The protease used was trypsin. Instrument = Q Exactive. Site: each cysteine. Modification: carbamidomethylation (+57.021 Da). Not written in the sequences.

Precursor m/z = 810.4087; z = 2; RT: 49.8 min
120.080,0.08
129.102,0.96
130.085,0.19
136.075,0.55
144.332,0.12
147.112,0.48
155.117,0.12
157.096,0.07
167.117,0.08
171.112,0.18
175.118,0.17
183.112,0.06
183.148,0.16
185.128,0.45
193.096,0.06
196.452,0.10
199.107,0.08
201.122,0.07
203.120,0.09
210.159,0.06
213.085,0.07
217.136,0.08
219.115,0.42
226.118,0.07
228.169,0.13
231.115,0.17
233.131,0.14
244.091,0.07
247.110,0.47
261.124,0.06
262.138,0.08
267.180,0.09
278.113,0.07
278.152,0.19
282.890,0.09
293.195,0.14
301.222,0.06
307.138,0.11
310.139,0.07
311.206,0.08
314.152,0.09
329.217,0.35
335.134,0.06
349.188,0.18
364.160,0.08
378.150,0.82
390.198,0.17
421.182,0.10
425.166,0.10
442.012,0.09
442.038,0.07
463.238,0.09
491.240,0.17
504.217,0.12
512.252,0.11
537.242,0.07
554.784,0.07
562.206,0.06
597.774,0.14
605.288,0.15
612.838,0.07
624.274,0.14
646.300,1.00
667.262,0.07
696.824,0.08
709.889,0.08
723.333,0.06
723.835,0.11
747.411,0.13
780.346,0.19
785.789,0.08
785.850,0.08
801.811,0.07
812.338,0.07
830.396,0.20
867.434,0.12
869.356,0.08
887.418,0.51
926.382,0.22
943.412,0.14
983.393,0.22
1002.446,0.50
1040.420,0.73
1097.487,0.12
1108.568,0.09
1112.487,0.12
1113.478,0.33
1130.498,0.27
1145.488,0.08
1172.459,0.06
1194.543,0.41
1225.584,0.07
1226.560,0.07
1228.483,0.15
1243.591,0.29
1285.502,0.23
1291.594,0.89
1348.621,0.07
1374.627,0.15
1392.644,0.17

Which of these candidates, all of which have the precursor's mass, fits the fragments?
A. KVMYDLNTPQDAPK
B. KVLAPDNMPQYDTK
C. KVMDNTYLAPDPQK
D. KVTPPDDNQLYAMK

Candidate D.

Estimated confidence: firm, 99%
Marked peaks: 129.102 y1-H2O; 130.085 y1-NH3; 136.075 Y immonium; 147.112 y1; 210.159 b2-H2O; 228.169 b2; 261.124 y2-NH3; 278.152 y2; 301.222 a3; 310.139 internal PPD; 311.206 b3-H2O; 329.217 b3; 349.188 y3; 425.166 internal PPDD; 512.252 y4; 554.784 b10^2+; 597.774 y10^2+; 646.300 y11^2+; 667.262 internal PPDDNQ; 696.824 y12^2+; 1097.487 y9; 1108.568 b10; 1194.543 y10; 1291.594 y11; 1374.627 y12-H2O; 1392.644 y12